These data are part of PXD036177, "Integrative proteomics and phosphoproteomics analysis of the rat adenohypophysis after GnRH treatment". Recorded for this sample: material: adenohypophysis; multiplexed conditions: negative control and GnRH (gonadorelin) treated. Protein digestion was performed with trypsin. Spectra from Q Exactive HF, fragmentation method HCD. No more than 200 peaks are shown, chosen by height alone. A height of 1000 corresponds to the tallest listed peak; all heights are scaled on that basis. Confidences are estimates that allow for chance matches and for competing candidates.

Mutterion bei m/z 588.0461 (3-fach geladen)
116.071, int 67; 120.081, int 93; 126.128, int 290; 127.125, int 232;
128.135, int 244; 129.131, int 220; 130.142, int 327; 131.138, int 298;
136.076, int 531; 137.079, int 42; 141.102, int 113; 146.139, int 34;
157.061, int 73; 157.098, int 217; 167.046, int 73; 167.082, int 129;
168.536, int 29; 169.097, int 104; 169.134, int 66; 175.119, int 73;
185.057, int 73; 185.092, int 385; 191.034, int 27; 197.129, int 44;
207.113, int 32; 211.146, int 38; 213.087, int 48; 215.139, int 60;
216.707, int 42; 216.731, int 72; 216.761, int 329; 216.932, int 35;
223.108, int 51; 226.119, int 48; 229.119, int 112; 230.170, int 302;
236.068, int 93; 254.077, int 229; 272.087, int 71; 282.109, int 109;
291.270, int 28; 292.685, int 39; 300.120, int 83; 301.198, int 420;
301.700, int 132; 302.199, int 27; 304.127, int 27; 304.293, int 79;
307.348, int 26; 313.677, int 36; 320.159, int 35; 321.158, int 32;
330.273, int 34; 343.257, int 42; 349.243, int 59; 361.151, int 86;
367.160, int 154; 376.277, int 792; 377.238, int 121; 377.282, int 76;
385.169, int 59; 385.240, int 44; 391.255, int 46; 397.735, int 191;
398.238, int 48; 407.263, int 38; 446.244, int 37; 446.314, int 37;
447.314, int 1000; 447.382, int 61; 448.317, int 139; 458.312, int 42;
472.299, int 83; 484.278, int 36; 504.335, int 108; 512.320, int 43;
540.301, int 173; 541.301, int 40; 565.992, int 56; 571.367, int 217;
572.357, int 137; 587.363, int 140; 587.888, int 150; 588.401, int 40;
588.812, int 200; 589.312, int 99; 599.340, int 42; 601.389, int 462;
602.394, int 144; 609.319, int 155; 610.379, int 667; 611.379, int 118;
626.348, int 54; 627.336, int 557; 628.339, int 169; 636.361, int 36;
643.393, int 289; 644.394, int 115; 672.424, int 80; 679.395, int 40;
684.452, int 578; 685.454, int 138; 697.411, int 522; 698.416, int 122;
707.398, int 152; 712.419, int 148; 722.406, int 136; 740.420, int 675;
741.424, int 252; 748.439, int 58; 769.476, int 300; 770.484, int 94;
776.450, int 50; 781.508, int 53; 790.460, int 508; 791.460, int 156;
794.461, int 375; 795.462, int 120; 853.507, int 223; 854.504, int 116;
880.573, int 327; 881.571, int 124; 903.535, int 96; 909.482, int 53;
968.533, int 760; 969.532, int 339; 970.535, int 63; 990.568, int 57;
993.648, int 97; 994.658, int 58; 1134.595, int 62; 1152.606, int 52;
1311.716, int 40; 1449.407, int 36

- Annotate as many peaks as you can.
  376.28 y1
504.34 y2
601.39 y3
301.20 y3(2+)
672.42 y4
769.48 y5
385.24 y5(2+)
343.26 b1
472.30 b2
571.37 b3
684.45 b4
781.51 b5
880.57 b6
993.65 b7
292.69 y3-NH3(2+)
881.57 prec(2+)
230.17 intact tag
126.13 reporter ion
127.13 reporter ion
128.14 reporter ion
129.13 reporter ion
130.14 reporter ion
131.14 reporter ion
301.70 y3(2+) iso1
302.20 y3(2+) iso2
377.28 y1 iso1
602.39 y3 iso1
685.45 b4 iso1
770.48 y5 iso1
994.66 b7 iso1

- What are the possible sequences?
  [+229.1629]-LEVLPVLPAPQK[+229.1629]
Certainty: high, 99%
Alternative assignments: none close
Likely co-fragmented peptide: [+229.1629]-FYSLLDPSYAK[+229.1629] (3+, m/z 588.00): y2 447.31, b2 540.30, y3 610.38, b3 627.34, y4 697.41, b4 740.42, y5 794.46, b5 853.51, b6 968.53